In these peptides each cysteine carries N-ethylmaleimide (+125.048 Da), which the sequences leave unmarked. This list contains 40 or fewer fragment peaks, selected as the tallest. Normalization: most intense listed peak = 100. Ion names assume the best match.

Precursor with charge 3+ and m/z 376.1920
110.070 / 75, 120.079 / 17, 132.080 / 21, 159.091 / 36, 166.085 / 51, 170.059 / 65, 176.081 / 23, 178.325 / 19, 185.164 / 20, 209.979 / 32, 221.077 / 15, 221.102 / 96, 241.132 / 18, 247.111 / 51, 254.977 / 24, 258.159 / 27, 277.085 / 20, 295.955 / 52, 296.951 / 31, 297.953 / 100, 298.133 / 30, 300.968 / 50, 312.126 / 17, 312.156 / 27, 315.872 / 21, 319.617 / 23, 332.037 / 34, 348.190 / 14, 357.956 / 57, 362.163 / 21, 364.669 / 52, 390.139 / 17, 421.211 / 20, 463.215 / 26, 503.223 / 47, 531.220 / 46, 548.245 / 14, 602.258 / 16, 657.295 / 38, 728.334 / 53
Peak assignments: 348.19 = y4 | 463.22 = y5 | 657.30 = y7 | 728.33 = y8 | 364.67 = y8++ | 421.21 = y9++ | 166.09 = y4-NH3++ | 258.16 = a2 | 110.07 = imm. H | 159.09 = imm. W
Peptide matches: {"WVLAGHN(+0.98)GSGK": 0.98}
Chemical formula: C50H75N15O15; Calculated monoisotopic mass: 1125.5567 Da; Precursor mass error: -2.2 ppm; Explained intensity: 28%; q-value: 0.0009; Neutral mass: 1125.554 Da; Stretches of unproven order: W1-V2, G5-H6, G8-K11

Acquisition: Organisms in this study: Yarrowia lipolytica and Rhodotorula toruloides. Sample details: strain: IFO0880; material: cells; method: label-free data-dependent acquisition, Orbitrap Fusion Lumos. Digestion protease: trypsin. Peptide fragmentation: HCD.